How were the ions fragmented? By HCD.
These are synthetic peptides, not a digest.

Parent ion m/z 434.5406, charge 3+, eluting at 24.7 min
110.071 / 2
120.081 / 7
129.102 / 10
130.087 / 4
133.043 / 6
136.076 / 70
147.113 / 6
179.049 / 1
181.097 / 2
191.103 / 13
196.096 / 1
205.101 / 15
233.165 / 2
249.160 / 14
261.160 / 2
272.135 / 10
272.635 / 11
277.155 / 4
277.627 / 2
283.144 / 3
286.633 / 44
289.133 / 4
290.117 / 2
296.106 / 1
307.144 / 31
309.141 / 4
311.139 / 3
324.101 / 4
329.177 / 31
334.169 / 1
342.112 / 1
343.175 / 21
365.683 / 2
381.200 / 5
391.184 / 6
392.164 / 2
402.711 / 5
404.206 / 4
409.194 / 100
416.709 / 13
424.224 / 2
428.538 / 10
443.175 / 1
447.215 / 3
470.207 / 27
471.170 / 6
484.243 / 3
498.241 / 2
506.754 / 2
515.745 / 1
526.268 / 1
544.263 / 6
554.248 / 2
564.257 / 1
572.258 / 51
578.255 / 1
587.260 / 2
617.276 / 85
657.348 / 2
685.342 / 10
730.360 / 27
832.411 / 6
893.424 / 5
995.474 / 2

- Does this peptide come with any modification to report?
  Yes, it carries carbamidomethylation on C8.

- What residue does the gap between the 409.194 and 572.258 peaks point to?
  The gap amounts to 163.064; the matching residue is tyrosine (Y) at residue mass 163.063.

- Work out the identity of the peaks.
  y1 +K (147.113), y2 +C(+57.02) (307.144), y3 +Y (470.207), y4 +F (617.276), y4++ (309.141), y5 +I (730.360), y5++ (365.683), y6 +Y (893.424), y6++ (447.215), y7++ +H (515.745), b2 +RD (272.135), b3 +H (409.194), b3++ (205.101), b4 +Y (572.258), b4++ (286.633), b5 +I (685.342), b5++ (343.175), b6 +F (832.411), b6++ (416.709), b7 +Y (995.474), b7++ (498.241), b8++ +C(+57.02) (578.255), y1-H2O (129.102), y1-NH3 (130.087), y2-H2O (289.133), y2-NH3 (290.117), y8-H2O++ (564.257), b3-H2O (391.184), b3-NH3 (392.164), b3-H2O++ (196.096), b4-H2O (554.248), b4-H2O++ (277.627), b5-H2O++ (334.169), a3 (381.200), a4 (544.263), a5 (657.348), precursor-H2O+++ (428.538), internal IF-CO (233.165), internal YI-CO (249.160), internal IF (261.160), internal YI (277.155), internal FY-CO (283.144), internal YC(+57.02)-CO (296.106), internal FY (311.139), internal YC(+57.02) (324.101), internal YIF (424.224), internal FYC(+57.02) (471.170), immonium H (110.071), immonium F (120.081), immonium C(cam) (133.043), immonium Y (136.076)

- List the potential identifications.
  RDHYIFYC(+57.02)K [99%]